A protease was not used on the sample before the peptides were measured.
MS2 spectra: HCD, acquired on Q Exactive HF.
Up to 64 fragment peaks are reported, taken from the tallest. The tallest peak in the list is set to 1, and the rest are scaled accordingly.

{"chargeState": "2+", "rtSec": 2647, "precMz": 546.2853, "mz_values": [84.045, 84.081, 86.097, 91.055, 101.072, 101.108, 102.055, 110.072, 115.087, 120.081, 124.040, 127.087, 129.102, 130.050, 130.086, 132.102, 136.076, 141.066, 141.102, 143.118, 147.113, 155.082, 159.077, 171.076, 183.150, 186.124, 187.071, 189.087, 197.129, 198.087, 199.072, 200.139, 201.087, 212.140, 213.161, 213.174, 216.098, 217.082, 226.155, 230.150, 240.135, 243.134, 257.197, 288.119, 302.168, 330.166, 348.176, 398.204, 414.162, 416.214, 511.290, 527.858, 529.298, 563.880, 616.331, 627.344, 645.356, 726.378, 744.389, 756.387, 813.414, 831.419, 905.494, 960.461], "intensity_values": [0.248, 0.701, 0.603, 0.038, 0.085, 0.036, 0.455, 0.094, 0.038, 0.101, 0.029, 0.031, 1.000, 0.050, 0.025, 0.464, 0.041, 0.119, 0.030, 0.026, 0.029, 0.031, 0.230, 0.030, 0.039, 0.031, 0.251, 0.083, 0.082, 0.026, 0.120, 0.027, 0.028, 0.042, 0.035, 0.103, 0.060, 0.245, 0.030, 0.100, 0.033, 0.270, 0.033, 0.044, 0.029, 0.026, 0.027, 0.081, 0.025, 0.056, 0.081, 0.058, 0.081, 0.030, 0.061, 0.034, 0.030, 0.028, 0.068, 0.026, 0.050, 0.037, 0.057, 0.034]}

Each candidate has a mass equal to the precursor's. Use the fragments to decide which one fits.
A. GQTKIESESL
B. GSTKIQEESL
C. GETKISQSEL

(C)
b and y ions that find a matching peak: 4 for A, 4 for B and 11 for C.

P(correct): 0.99
Assigned peaks:
84.045,imm(E-H2O)
84.081,imm(K-NH3)
86.097,imm(L/I)
101.072,imm(Q)
101.108,imm(K)
102.055,imm(E)
132.102,y1
159.077,a2
187.071,b2
243.134,y2-H2O
288.119,b3
330.166,y3-H2O
348.176,y3
398.204,b4-H2O
416.214,b4
511.290,b5-H2O
529.298,b5
616.331,b6
726.378,b7-H2O
744.389,b7
813.414,b8-H2O
831.419,b8
905.494,y8
960.461,b9